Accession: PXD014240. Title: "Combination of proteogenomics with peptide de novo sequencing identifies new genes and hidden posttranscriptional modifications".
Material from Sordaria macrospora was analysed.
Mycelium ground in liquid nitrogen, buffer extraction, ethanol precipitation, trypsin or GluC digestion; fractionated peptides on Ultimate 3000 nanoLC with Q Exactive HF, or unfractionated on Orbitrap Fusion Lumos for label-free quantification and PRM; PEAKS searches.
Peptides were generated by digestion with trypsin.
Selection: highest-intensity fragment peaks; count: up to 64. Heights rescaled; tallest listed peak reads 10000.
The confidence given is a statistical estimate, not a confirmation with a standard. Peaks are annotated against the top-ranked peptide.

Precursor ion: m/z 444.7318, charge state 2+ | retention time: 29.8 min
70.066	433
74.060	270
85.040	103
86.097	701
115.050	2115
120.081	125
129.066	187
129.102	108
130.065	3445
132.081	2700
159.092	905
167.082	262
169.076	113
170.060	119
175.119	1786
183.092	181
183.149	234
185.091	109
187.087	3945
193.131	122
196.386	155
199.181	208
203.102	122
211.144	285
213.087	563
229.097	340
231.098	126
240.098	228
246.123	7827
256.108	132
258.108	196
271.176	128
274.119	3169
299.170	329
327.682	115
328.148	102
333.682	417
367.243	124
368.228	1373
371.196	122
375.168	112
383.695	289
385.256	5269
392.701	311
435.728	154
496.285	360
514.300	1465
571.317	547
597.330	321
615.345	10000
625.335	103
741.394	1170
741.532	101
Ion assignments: 175.119 is y1 | 385.256 is y3 | 514.300 is y4 | 615.345 is y5 | 274.119 is b2 | 375.168 is b3 | 271.176 is y2-NH3 | 367.243 is y3-H2O | 368.228 is y3-NH3 | 496.285 is y4-H2O | 597.330 is y5-H2O | 299.170 is y5-H2O++ | 392.701 is y6-NH3++ | 256.108 is b2-H2O | 246.123 is a2 | 435.728 is parent-H2O++ | 183.149 is PL-CO internal | 203.102 is TE-CO internal | 211.144 is PL internal | 213.087 is TE-H2O internal | 231.098 is TE internal | 328.148 is TEP internal | 70.066 is Imm-P | 74.060 is Imm-T | 86.097 is Imm-L/I | 159.092 is Imm-W
Best match: SWTEPLR
Certainty: almost certain
Modifications: none | Calculated mass: 887.4501 Da | Precursor mass error: -1.2 ppm | Intensity explained: 67% | Cleavages seen: 4 of 6 | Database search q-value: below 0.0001 | Protein match: Pre-mRNA-processing factor 19 (SMACR_02058, A0A8S8ZQC8) | Organism: Sordaria macrospora | Neutral mass: 887.449 Da | Residues the ladder does not order: S1-W2, P5-L6